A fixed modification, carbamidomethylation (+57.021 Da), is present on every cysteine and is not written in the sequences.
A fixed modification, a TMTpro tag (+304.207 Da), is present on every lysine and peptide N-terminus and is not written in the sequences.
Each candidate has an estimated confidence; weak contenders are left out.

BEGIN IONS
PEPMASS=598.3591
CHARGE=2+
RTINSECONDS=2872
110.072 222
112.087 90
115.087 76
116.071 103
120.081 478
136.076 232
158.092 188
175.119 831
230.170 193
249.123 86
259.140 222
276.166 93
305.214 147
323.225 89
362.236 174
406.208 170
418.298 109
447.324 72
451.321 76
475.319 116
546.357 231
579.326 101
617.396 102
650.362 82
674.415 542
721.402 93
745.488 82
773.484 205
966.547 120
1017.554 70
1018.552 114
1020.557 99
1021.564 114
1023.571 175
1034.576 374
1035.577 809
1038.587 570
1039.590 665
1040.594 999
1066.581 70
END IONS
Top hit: GLAAGVFTR (0.99)
Calculated monoisotopic mass: 1194.7045 Da; Cleavages seen: 8 of 8; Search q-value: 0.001; Protein's organism: Homo sapiens; Neutral mass: 1194.704 Da; Order taken from the database: none
Peak labels: y1+ (175.119), b5+ (674.415), imm(F) (120.081), b3+ (546.357), y2-NH3+ (259.140), b6+ (773.484), y1-NH3+ (158.092), b1+ (362.236), y3-NH3+ (406.208), whole tag (305.214), b2+ (475.319), b4+ (617.396), y5+ (579.326), y7+ (721.402), y2+ (276.166), imm(R-NH3) (112.087), a6+ (745.488), y6+ (650.362), a2+ (447.324)

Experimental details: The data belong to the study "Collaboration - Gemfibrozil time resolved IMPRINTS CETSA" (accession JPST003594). Taxonomy: Homo sapiens. The enzyme used for digestion was trypsin. Precursors were fragmented using HCD; instrument: Q Exactive.